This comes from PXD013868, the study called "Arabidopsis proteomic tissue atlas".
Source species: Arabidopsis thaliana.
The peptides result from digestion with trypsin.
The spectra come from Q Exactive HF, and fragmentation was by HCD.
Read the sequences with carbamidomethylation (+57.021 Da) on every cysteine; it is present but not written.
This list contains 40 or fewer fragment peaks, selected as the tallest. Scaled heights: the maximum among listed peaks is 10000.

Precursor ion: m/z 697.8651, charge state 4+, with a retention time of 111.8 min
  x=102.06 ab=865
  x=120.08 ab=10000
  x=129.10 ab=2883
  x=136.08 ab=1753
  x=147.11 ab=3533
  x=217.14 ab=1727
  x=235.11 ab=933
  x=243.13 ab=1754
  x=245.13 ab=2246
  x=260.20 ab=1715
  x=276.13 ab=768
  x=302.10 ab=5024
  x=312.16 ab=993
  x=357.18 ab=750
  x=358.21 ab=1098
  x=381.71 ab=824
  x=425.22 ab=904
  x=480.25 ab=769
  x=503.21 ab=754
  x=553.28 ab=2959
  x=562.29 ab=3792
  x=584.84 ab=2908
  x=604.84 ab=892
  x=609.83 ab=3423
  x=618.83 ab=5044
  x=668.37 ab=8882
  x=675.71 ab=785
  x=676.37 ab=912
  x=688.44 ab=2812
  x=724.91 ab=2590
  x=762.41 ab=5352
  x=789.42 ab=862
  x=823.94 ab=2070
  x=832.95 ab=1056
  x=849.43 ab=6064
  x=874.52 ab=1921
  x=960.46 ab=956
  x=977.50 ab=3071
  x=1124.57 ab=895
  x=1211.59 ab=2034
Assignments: 147.11 y1, 260.20 y2, 762.41 y6, 381.71 y6^2, 849.43 y7, 425.22 y7^2, 977.50 y8, 1124.57 y9, 1211.59 y10, 562.29 b11^2, 618.83 b12^2, 668.37 b13^2, 724.91 b14^2, 789.42 b15^2, 832.95 b16^2, 129.10 y1-18, 960.46 y8-17, 480.25 y8-18^2, 553.28 b11-18^2, 609.83 b12-18^2, 823.94 b16-18^2, 217.14 int. PF-28, 235.11 int. SF, 243.13 int. IE, 245.13 int. PF, 276.13 int. FQ, 503.21 int. PFEE, 102.06 imm E, 120.08 imm F
Call: KDLSAHAGIETIVIESFQSPFEEIK 0.90
PTMs: none
Formula: C126H198N30O41
Monoisotopic mass: 2787.4331 Da
Mass error: -0.6 ppm
Observed mass: 2787.431 Da